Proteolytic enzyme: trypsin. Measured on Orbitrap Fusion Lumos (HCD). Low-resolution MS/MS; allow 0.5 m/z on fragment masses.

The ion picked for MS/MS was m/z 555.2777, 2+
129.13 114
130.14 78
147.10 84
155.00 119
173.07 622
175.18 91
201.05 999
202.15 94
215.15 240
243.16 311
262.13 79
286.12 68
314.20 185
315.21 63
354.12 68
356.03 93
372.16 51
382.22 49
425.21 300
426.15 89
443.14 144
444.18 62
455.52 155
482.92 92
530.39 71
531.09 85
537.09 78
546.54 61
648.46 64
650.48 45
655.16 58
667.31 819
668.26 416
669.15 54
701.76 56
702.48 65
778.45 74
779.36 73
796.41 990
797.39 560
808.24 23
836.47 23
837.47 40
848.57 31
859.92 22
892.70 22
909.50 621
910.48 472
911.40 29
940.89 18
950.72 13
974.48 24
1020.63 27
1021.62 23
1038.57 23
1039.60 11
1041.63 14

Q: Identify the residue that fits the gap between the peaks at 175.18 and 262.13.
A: Here the gap is 86.95, a match for serine (S) with its residue mass of 87.03.

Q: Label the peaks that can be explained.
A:
175.18: y1
262.13: y2
425.21: y3
667.31: y5
796.41: y6
909.50: y7
455.52: y7++
1038.57: y8
201.05: b2
314.20: b3
443.14: b4
778.45: y6-H2O
1020.63: y8-H2O
173.07: a2
286.12: a3
426.15: y3 isotope
668.26: y5 isotope
797.39: y6 isotope
1039.60: y8 isotope

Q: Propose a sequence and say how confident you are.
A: AEIELEYSR
Estimated probability: 99%

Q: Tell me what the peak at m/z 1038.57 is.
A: What appears at m/z 1038.57 is y8, namely the last 8 residues (EIELEYSR), charge 1+.

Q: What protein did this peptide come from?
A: SLIT-ROBO Rho GTPase-activating protein 3 (Srgap3, Q812A2), residues 57 to 65.

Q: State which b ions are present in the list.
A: b2, b3 and b4.